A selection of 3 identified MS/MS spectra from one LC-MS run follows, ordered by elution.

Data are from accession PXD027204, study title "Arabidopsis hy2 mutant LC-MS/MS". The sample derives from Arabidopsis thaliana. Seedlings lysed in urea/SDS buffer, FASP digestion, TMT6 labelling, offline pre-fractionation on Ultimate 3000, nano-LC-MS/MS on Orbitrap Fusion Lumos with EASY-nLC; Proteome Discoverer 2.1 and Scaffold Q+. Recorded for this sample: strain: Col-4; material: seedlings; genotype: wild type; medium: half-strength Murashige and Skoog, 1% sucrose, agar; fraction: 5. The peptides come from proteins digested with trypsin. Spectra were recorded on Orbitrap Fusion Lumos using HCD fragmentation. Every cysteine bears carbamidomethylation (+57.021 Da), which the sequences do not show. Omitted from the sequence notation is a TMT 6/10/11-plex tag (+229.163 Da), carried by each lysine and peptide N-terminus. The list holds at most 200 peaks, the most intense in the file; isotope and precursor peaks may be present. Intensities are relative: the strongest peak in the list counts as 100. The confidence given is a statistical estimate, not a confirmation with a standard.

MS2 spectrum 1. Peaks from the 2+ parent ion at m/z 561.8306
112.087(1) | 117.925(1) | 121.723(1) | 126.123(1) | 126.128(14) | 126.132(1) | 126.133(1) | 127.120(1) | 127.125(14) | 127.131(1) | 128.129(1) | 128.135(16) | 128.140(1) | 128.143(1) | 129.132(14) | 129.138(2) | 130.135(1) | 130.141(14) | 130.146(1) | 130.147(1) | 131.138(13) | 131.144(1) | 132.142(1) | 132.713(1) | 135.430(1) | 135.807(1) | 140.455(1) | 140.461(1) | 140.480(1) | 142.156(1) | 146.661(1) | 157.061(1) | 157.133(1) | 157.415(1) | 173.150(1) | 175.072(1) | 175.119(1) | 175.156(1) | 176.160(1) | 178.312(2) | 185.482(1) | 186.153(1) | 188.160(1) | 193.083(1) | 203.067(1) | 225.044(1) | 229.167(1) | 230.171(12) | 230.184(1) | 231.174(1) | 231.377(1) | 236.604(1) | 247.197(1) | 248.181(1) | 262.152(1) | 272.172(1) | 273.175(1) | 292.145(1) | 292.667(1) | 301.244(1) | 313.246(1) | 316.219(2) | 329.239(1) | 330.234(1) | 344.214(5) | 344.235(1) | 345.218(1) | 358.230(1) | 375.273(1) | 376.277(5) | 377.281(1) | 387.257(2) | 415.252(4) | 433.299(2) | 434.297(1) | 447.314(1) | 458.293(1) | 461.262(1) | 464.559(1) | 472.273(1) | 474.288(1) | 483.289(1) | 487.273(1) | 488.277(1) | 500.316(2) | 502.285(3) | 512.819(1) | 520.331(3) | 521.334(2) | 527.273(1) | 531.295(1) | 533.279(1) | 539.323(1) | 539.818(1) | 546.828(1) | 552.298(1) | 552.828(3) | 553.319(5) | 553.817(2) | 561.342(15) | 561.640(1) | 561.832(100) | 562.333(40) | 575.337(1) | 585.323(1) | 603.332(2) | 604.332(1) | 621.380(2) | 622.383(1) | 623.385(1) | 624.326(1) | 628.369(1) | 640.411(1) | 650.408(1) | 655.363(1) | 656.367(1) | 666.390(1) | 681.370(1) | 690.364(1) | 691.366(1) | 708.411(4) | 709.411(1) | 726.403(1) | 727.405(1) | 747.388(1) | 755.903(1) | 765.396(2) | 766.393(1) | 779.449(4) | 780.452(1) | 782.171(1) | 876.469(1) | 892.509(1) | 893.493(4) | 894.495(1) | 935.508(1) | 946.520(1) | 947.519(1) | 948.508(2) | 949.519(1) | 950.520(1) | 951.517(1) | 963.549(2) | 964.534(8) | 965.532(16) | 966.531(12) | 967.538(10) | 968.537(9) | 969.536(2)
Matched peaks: parent++ 561.832, parent++ isotope 562.333, reporter ion 128.135, reporter ion 127.125, reporter ion 126.128, reporter ion 129.132, reporter ion 130.141, reporter ion 131.138, cleaved tag 230.171, y1 376.277, b1 344.214, parent-NH3++ 553.319, y5 708.411, y6 779.449, b2 415.252, parent-H2O++ 552.828, b3 502.285, y3 520.331, y4 621.380, reporter ion 129.138, parent-NH3++ isotope 553.817, a2 387.257, b4 603.332, y2 433.299, a1 316.219, reporter ion 127.131, b5 690.364, reporter ion 130.135, reporter ion 128.129, cleaved tag isotope 231.174, y6 isotope 780.452, reporter ion 131.144, y1 isotope 377.281, y5 isotope 709.411, b6 747.388, b4-H2O 585.323, reporter ion 128.140, b1 isotope 345.218, y4 isotope 622.383, reporter ion 127.120, b5 isotope 691.366, a4 575.337, a3 474.288, b4 isotope 604.332, reporter ion 130.147, reporter ion 126.133, reporter ion isotope 132.142, reporter ion 128.143, reporter ion 130.146, reporter ion 126.132, reporter ion 126.123
Proposed sequence: NASTSGK
Certainty: high, 99%
Neutral mass: 1121.647 Da

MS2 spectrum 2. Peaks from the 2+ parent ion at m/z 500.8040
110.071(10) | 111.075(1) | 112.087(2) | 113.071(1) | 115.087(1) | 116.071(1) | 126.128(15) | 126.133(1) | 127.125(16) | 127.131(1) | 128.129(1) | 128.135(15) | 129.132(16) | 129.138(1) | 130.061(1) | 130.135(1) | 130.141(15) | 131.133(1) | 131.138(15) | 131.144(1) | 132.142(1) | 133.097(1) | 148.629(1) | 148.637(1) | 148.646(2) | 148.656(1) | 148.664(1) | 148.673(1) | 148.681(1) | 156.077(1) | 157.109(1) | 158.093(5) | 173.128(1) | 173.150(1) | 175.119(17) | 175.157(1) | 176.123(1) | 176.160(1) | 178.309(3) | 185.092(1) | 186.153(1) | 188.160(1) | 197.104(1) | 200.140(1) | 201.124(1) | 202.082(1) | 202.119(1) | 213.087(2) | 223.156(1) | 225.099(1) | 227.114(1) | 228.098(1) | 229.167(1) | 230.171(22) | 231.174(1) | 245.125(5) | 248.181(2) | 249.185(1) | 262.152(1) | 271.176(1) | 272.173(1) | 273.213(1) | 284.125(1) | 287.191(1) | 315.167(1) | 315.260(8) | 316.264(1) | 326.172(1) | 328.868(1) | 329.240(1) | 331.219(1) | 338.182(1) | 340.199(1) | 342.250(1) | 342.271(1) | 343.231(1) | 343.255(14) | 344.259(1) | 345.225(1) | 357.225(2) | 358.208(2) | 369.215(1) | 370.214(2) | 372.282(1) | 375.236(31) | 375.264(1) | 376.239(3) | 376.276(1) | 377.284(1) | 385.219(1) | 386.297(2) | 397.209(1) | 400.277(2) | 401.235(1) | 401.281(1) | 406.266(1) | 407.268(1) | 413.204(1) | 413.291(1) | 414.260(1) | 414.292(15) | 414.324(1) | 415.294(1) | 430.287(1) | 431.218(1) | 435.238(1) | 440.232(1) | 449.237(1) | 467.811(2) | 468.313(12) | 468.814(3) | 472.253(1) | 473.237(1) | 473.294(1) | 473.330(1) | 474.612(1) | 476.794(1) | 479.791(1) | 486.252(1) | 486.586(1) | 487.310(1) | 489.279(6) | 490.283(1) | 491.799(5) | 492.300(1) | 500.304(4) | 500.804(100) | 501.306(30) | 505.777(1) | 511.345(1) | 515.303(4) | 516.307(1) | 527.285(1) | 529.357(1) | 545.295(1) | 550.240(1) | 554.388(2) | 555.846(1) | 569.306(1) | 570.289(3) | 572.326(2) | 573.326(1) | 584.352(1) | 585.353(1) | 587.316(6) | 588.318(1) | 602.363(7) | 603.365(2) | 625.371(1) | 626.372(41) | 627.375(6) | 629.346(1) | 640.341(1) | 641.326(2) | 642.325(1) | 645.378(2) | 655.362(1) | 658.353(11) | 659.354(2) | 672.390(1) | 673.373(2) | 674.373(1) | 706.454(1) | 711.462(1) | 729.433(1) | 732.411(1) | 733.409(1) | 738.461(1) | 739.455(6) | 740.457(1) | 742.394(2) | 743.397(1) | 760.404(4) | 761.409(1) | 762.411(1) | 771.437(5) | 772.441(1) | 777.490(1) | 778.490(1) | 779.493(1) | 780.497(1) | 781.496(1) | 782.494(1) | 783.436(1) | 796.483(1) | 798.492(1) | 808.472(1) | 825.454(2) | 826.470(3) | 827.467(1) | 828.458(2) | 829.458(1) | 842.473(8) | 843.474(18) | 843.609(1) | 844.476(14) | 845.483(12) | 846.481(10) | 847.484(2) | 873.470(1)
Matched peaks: parent++ 500.804, b4 626.372, y3 375.236, parent++ isotope 501.306, cleaved tag 230.171, y1 175.119, reporter ion 127.125, reporter ion 129.132, reporter ion 131.138, reporter ion 130.141, reporter ion 128.135, reporter ion 126.128, b2 414.292, b1 343.255, y6 658.353, a1 315.260, b4 isotope 627.375, b5 739.455, y5 587.316, y2-NH3 245.125, y1-NH3 158.093, parent-H2O++ 491.799, y5-NH3 570.289, y3 isotope 376.239, y6 isotope 659.354, imm(R-NH3) 112.087, a2 386.297, internal PD 213.087, y3-H2O 357.225, y6-NH3 641.326, y3-NH3 358.208, parent-H2O++ isotope 492.300, internal APD 284.125, reporter ion 127.131, internal PDL 326.172, y2 262.152, a5 711.462, b5 isotope 740.457, reporter ion 129.138, b2 isotope 415.294, reporter ion 128.129, reporter ion 130.135, cleaved tag isotope 231.174, y4-NH3 473.237, internal APDL 397.209, y5 isotope 588.318, b1 isotope 344.259, internal LS 201.124, y5-H2O 569.306, y4-H2O 472.253, y6-H2O 640.341, reporter ion 131.144, reporter ion 126.133, y1 isotope 176.123, y6-NH3 isotope 642.325, b3 511.345, internal PD-CO 185.092, reporter ion isotope 132.142, reporter ion 131.133, internal LS-CO 173.128, y1-H2O 157.109, b6-H2O 808.472, internal PDLS 413.204, a1 isotope 316.264
Proposed sequence: IAPDLSR
Certainty: high, 98%
Neutral mass: 999.593 Da
Probable co-eluting peptide: GLDGTSHLSNIR [z=3] - b2 400.277, y4 489.279, b3 515.303, b4 572.326, y5 602.363, b5 673.373, b6 760.404

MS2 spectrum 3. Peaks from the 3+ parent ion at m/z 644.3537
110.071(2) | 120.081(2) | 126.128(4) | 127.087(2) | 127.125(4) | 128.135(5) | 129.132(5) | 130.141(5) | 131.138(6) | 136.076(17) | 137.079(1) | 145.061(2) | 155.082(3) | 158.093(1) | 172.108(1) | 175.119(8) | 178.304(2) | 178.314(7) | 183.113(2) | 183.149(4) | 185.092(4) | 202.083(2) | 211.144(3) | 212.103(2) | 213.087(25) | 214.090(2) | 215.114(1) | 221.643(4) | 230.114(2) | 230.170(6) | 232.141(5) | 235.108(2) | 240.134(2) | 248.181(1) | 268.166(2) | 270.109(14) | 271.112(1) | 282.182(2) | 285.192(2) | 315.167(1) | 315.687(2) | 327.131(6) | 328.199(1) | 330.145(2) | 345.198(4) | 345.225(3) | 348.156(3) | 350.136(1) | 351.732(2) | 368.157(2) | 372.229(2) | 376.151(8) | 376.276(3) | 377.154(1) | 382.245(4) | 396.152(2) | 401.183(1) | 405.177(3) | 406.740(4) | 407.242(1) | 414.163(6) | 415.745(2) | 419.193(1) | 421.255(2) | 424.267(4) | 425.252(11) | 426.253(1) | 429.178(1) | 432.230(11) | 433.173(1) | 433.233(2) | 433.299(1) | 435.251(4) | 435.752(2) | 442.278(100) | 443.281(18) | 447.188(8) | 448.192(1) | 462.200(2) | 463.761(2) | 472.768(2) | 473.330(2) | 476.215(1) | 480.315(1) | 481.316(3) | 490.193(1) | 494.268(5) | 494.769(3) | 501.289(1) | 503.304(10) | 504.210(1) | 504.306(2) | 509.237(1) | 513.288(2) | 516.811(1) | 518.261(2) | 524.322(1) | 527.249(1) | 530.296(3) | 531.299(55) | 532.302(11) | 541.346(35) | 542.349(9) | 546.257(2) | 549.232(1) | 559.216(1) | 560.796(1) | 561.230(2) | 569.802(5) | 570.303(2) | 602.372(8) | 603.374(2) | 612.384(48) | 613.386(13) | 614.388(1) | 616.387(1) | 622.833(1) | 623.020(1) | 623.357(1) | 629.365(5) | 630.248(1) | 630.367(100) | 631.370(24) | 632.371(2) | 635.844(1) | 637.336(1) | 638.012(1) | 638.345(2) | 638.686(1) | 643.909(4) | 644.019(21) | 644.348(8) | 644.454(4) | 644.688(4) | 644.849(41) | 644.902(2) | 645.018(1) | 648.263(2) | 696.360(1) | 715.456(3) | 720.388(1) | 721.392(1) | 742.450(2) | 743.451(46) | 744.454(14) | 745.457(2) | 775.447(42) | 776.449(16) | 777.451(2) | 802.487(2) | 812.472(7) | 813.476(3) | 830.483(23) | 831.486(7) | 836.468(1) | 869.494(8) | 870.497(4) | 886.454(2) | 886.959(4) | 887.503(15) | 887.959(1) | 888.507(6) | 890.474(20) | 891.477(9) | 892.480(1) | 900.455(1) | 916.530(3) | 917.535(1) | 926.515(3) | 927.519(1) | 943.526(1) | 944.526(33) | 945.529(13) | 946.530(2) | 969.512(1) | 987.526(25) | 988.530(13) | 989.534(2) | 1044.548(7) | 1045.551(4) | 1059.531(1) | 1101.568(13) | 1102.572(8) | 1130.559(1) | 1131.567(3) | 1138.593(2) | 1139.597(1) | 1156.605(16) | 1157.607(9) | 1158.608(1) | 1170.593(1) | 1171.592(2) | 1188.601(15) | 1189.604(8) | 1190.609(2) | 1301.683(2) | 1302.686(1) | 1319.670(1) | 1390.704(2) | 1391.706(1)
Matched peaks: y4 442.278, b4 630.367, b3 531.299, y6 612.384, b5 743.451, y7 775.447, y5 541.346, b8 944.526, y9 987.526, internal PD 213.087, b4 isotope 631.370, b6 830.483, y8 890.474, y4 isotope 443.281, imm(Y) 136.076, y7 isotope 776.449, b10 1156.605, b7 887.503, y12 1188.601, internal GPD 270.109, b5 isotope 744.454, y6 isotope 613.386, y11 1101.568, y9 isotope 988.530, b8 isotope 945.529, y4-NH3 425.252, b3 isotope 532.302, b2 432.230, a3 503.304, y8 isotope 891.477, y5 isotope 542.349, b10 isotope 1157.607, y11 isotope 1102.572, y12 isotope 1189.604, a4 602.372, internal PDY 376.151, y1 175.119, b7-H2O 869.494, internal PDYA 447.188, b6 isotope 831.486, y10 1044.548, b6-H2O 812.472, internal GGPD 327.131, reporter ion 131.138, cleaved tag 230.170, b7 isotope 888.507, reporter ion 129.132, reporter ion 128.135, y9++ 494.268, reporter ion 130.141, y2 232.141, y4++ 221.643, y10 isotope 1045.551, reporter ion 126.128, y4-H2O 424.267, reporter ion 127.125, internal PL-CO 183.149, internal PD-CO 185.092, b1 345.198, b7-H2O isotope 870.497, internal PL 211.144, a5 715.456, b8-H2O 926.515, y9++ isotope 494.769, y3 345.225, b6-H2O isotope 813.476, internal GP 155.082, a8 916.530, internal PDYAV 546.257, internal SGG 202.083, b3-H2O 513.288, b4 2nd isotope 632.371, a4 isotope 603.374, internal YA 235.108, a6 802.487, y9 2nd isotope 989.534, internal SG 145.061, parent-H2O+++ 638.345, internal PD isotope 214.090, y7 2nd isotope 777.451, b10-H2O 1138.593, y13 1301.683, internal GP-CO 127.087, internal GGP 212.103, a3 isotope 504.306, b5 2nd isotope 745.457, y12 2nd isotope 1190.609, y12-H2O isotope 1171.592, b8 2nd isotope 946.530, internal AVP 268.166, b12 1390.704, b2 isotope 433.233, internal PDY isotope 377.154, y4-NH3 isotope 426.253, y12-H2O 1170.593, b12 isotope 1391.706, b11 1319.670, y8 2nd isotope 892.480, y13 isotope 1302.686, y1-NH3 158.093, internal GPD isotope 271.112, internal DYA 350.136, y5-NH3 524.322, y9-H2O 969.512, y2-NH3 215.114, internal PDYA isotope 448.192, internal GPDY 433.173, internal LSGG 315.167, imm(Y) isotope 137.079, b8-H2O isotope 927.519, y3-NH3 328.199, y6 2nd isotope 614.388, b10 2nd isotope 1158.608, a8 isotope 917.535, b10-H2O isotope 1139.597
Proposed sequence: DSVVLSGGPDYAVPLGR
Certainty: high, 99%
Neutral mass: 1930.039 Da